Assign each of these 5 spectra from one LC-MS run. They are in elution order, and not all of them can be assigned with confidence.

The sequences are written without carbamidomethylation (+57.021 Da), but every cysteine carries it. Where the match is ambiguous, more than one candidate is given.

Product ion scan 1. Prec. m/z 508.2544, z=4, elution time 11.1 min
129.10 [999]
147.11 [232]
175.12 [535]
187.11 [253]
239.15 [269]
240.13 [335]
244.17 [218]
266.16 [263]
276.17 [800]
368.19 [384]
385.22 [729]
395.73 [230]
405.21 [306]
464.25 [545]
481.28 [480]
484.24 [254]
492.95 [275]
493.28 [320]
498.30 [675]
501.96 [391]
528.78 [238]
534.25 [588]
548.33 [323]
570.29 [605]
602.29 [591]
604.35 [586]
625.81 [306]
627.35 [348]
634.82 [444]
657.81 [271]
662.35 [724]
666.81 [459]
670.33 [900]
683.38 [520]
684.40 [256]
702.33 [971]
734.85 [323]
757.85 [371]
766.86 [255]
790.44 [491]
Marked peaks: {"y1": 175.12, "b2-H2O": 239.15, "b2-NH3": 240.13, "int(HK)": 266.16, "y2": 276.17, "b3-NH3": 368.19, "b3": 385.22, "y6++": 395.73, "y3": 405.21, "y7++": 464.25, "b4-NH3": 481.28, "b4": 498.30, "y8++": 528.78, "y4": 534.25, "y9-CH4SO++": 570.29, "y9++": 602.29, "b5": 627.35, "y10-CH4SO++": 634.82, "y10-H2O++": 657.81, "y5": 662.35, "y10++": 666.81, "y11-CH4SO++": 670.33, "y11++": 702.33, "y12-H2O++": 757.85, "y6": 790.44}
Matches:
1. KQQLEAEM(+15.99)EHKKEETR - 99%
Modified residues: oxidation on M8
Chemical formula: C83H140N26O31S
Mass error: -0.7 ppm
Bond coverage: 13 of 15
From protein: Calmodulin-regulated spectrin-associated protein 2 (CAMSAP2, Q08AD1)
Protein's organism: Homo sapiens

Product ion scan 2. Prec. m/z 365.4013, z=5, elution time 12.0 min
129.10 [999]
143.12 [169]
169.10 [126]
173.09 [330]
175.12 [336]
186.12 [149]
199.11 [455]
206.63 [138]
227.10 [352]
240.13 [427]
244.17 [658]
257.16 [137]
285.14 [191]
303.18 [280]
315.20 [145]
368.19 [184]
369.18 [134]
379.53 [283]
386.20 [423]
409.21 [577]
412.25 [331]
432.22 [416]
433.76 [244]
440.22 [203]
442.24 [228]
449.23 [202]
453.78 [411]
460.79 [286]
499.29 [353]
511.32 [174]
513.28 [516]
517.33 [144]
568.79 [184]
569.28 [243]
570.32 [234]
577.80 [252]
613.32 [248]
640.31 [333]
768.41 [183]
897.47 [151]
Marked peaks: {"y1": 175.12, "b2-NH3": 240.13, "b2": 257.16, "y5++": 285.14, "y3": 303.18, "b3-H2O": 368.19, "b3-NH3": 369.18, "b3": 386.20, "y11+++": 409.21, "y4": 432.22, "y8-H2O++": 440.22, "y12+++": 442.24, "y8++": 449.23, "b4": 499.29, "y9++": 513.28, "y10-H2O++": 568.79, "y5": 569.28, "y10++": 577.80, "y11++": 613.32, "y6": 640.31, "y7": 768.41}
Matches:
1. KQEIVAEKEKAHEGAR - 99%
Modified residues: none
Chemical formula: C77H131N25O26
Mass error: +0.2 ppm
Bond coverage: 13 of 15
From protein: Coronin-1C (CORO1C, Q9ULV4)
Protein's organism: Homo sapiens

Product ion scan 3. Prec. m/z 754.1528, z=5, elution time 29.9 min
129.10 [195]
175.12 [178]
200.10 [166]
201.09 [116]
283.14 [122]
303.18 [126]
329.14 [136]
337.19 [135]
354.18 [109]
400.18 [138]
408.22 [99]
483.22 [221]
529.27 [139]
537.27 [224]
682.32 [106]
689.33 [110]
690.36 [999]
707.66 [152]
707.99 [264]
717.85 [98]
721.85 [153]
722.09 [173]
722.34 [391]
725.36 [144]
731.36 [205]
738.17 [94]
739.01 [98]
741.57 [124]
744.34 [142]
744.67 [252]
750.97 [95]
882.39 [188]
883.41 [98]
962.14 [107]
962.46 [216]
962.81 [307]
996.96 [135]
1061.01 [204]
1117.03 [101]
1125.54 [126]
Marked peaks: {"y1": 175.12, "b2": 200.10, "int(PGQ)": 283.14, "y2": 303.18, "b3": 329.14, "int(PPAA)": 337.19, "int(APGQ)": 354.18, "b4": 400.18, "int(PPAAA)": 408.22, "int(PGQAE)": 483.22, "y4": 529.27, "int(PPAAAE)": 537.27, "b7": 682.32, "y19+++": 707.66, "y19+++ iso1": 707.99, "y12++": 725.36, "b9": 882.39, "y17++": 996.96}
Matches:
1. AQEAPGQAEPPAAAEVQGAGNENEPREADKSHPEQR as its M+1 isotope - 60%
2. AQEAPGQAEPPAAAEVQ(+0.98)GAGNENEPREADKSHPEQR - 20%
3. anything else - 20%

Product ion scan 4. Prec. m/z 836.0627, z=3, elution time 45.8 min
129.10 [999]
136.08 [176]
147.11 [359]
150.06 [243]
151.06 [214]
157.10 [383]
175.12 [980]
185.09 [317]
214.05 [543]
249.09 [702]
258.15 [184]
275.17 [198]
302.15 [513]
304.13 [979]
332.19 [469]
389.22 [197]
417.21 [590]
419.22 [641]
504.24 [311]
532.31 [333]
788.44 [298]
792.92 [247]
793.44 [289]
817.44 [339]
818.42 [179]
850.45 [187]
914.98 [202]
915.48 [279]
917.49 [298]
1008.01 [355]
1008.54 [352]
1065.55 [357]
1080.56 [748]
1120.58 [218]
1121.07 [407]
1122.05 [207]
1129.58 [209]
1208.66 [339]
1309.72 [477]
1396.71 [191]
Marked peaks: {"immonium Y": 136.08, "y1": 175.12, "b2-CH4SO": 185.09, "b2": 249.09, "y12++": 792.92, "y16++": 1008.01}
Matches:
1. TM(+15.99)QDSVEDFKTKYEEEINKR - 90%
Modified residues: oxidation on M2
Chemical formula: C106H168N28O40S
Mass error: -1.2 ppm
Bond coverage: 4 of 19
From protein: Keratin, type II cytoskeletal 4 (KRT4, P19013)
Protein's organism: Homo sapiens

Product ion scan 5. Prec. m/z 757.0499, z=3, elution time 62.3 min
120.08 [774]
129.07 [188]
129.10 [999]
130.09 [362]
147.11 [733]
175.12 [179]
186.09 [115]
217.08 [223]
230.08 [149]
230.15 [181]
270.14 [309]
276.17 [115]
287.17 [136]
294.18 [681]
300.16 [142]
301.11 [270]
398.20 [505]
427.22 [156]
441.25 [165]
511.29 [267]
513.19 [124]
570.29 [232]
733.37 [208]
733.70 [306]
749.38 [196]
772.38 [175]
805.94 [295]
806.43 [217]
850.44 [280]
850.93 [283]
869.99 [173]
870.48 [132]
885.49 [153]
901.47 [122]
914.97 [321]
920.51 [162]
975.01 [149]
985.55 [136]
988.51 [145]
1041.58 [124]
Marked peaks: {"immonium F": 120.08, "b2": 129.07, "y1-H2O": 129.10, "y1-NH3": 130.09, "y1": 147.11, "b3": 186.09, "int(TD)": 217.08, "int(GGD)": 230.08, "int(TK)": 230.15, "y2-H2O": 276.17, "y2": 294.18, "b4": 301.11, "y3": 441.25, "b6-H2O": 513.19, "y4": 570.29, "y19+++": 733.37, "y19+++ iso1": 733.70, "y12++": 749.38, "b8": 772.38}
Matches:
1. AGGDETKLLVVDRETDEFFK - 99%
Modified residues: none
Chemical formula: C100H157N25O35
Mass error: +0.2 ppm
Bond coverage: 9 of 19
From protein: Na(+)/H(+) exchange regulatory cofactor NHE-RF1 (NHERF1, O14745)
Protein's organism: Homo sapiens

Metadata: The sample was sourced from Homo sapiens. The sample: clinical group: histologically normal; time: fetal; material: gut; extract: basic reversed-phase peptide fractionation; method: basic reversed-phase fractionation, LTQ Orbitrap Elite; fraction: 06. Cleavage enzyme: trypsin. Which fragmentation method? HCD.